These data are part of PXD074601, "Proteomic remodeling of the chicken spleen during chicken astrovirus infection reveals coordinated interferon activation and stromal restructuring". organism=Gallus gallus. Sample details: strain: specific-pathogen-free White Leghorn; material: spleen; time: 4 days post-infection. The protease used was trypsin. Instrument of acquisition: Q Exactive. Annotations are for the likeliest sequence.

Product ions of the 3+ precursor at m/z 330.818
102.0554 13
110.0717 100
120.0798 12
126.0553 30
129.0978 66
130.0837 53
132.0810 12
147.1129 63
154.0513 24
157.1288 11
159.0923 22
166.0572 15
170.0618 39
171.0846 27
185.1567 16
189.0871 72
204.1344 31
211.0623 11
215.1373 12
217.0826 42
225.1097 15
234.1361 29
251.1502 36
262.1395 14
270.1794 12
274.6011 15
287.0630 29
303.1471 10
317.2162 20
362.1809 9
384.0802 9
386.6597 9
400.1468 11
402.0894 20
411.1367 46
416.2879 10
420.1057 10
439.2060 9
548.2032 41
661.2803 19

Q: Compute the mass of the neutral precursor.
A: Evaluating 3 × (m/z − 1.00728) gives 989.432 Da.

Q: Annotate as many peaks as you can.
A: {"147.11": "y1", "262.14": "y2", "411.14": "y3", "274.60": "y4 2+", "661.28": "y5", "386.66": "y6-H2O 2+", "400.15": "int. LHC(mmts)", "402.09": "int. HC(mmts)D", "102.06": "immonium E", "110.07": "immonium H"}

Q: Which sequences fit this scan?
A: LSELHC(mmts)DK
Posterior probability: 99%

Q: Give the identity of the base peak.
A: Peak m/z 110.0717 -> immonium H: the immonium ion of histidine.

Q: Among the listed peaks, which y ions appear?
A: y1, y2, y3, y4 and y5.

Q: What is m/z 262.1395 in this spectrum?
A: m/z 262.1395, ion y2, the last 2 residues (DK), charge 1+.

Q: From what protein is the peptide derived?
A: Hemoglobin subunit beta (HBB, P02112), residues 89 to 96 (shared; other genes: 4).